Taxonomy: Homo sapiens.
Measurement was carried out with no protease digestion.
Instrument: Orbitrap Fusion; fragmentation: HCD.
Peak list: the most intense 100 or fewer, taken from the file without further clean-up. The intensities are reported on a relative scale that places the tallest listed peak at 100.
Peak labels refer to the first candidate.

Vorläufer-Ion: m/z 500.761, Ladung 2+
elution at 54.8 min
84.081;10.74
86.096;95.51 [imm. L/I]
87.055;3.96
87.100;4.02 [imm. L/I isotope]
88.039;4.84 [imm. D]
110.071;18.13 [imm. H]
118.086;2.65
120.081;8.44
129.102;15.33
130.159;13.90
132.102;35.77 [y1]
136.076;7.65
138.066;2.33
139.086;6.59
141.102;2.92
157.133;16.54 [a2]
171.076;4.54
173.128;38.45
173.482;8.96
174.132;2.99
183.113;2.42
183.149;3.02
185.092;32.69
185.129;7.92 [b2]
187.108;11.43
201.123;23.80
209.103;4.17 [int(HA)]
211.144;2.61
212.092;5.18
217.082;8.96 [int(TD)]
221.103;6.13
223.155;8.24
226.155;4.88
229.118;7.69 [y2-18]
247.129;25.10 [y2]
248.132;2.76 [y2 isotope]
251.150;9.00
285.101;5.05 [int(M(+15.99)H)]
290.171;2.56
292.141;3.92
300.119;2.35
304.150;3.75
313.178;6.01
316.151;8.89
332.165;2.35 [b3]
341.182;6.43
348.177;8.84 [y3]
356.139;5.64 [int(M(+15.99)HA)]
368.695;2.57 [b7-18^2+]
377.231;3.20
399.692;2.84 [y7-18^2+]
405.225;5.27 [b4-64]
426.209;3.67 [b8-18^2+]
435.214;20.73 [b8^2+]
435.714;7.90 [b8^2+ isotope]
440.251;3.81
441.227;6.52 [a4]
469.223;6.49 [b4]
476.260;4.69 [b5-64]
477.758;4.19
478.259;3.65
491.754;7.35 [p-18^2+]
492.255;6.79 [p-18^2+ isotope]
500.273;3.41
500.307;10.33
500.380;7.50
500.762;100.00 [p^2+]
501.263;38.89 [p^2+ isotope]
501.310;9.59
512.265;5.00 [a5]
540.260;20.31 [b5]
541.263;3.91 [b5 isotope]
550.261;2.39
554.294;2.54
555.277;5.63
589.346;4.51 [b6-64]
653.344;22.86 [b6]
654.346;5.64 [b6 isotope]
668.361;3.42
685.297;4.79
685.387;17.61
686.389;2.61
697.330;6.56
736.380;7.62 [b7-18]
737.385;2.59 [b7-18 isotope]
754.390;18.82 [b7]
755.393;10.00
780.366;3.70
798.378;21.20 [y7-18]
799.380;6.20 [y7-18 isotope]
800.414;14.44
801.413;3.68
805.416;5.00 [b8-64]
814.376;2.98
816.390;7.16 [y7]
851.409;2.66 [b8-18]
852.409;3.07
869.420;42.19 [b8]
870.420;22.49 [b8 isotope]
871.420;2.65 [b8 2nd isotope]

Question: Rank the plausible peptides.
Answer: ALM(+15.99)HALTDL, 0.99
Further peaks fit a co-eluting peptide: SLDPKDVNL, 2+, precursor 500.77. Ions: b2 201.123, b3 316.151, y6 685.387, b7 755.393, y7 800.414